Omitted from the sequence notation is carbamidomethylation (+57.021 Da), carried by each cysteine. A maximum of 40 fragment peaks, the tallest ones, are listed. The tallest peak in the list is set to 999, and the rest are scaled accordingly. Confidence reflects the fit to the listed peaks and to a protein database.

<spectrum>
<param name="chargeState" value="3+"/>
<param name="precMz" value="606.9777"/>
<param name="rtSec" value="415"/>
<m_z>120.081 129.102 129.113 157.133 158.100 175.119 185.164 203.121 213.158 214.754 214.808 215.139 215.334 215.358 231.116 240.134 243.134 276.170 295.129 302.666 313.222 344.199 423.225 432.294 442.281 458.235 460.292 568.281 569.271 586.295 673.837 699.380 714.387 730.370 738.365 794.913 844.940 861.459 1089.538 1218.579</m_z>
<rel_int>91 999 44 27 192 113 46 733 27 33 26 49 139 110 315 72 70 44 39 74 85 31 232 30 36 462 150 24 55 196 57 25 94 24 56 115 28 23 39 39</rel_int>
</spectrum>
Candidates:
1. MVIEKENNFKQPGER, high, 99%
Theoretical neutral mass: 1817.9094 Da; Precursor mass error: +1.0 ppm; Matched intensity: 54%; Cleavages seen: 10 of 14; Protein match: Catalase (LOC100826491, I1HA44); Protein positions: 420-434; Protein's organism: Brachypodium distachyon; Precursor neutral mass: 1817.911 Da; Residues the ladder does not order: M1-V2, P12-E14
Interpreted peaks: 175.119 is y1 +R, 458.235 is y4 +PGE, 586.295 is y5 +Q, 714.387 is y6 +K, 861.459 is y7 +F, 1089.538 is y9 +NN, 1218.579 is y10 +E, 673.837 is y11(2+) +K, 738.365 is y12(2+) +E, 794.913 is y13(2+) +I, 231.116 is b2 +MV, 344.199 is b3 +I, 730.370 is b6 +EKE, 568.281 is y5-H2O, 569.271 is y5-NH3, 203.121 is a2, 185.164 is VI-CO internal, 213.158 is VI internal, 215.139 is IE-CO internal, 243.134 is IE internal, 276.170 is FK internal, 120.081 is immonium F, 129.113 is immonium R

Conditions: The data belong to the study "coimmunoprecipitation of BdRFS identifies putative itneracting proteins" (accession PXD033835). The sample analysed here came from Brachypodium distachyon. The study looks for proteins that interact with the Brachypodium distachyon Regulator of Stress and Flowering protein (BdRFS) in healthy leaf tissue. An N-terminally His-SUMO-tagged BdRFS, truncated by its first 45 residues to make it soluble, was used as bait for co-immunoprecipitation, and the eluted proteins were identified by LC-MS/MS. Recorded for this sample: material: leaf; health: healthy; extract: co-immunoprecipitation eluate, in-gel trypsin digest. Proteins were digested with trypsin. The fragmentation method was HCD, and the measurements were made on Q Exactive HF.